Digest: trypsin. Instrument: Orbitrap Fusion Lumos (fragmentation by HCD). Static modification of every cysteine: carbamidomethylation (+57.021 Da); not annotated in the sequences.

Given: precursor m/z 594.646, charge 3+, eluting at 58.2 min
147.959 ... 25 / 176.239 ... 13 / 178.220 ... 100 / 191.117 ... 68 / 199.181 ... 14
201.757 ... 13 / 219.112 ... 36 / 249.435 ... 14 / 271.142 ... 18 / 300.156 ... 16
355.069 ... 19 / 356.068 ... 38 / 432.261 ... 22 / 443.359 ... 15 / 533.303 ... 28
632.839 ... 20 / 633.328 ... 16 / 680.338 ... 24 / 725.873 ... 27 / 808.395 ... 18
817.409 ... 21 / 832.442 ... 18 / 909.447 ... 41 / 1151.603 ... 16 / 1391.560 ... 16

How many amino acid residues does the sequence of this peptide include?
Peptide length = 15 residues.

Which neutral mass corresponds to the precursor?
First m/z − 1.00728, then × 3: 1780.916 Da.

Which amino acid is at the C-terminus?
Arginine [R].

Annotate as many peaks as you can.
432.261 y4; 533.303 y5; 680.338 y6; 808.395 y7; 909.447 y8; 1151.603 y9; 632.839 y10^2+; 725.873 y12^2+; 219.112 b2; 191.117 a2; 300.156 int(LGE)

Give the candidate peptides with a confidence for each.
AFLGELK[+114.0429]TQM[+15.9949]TSAVR, 0.99

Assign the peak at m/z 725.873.
m/z 725.873: y12^2+, the last 12 residues (GELKTQMTSAVR), charge 2+.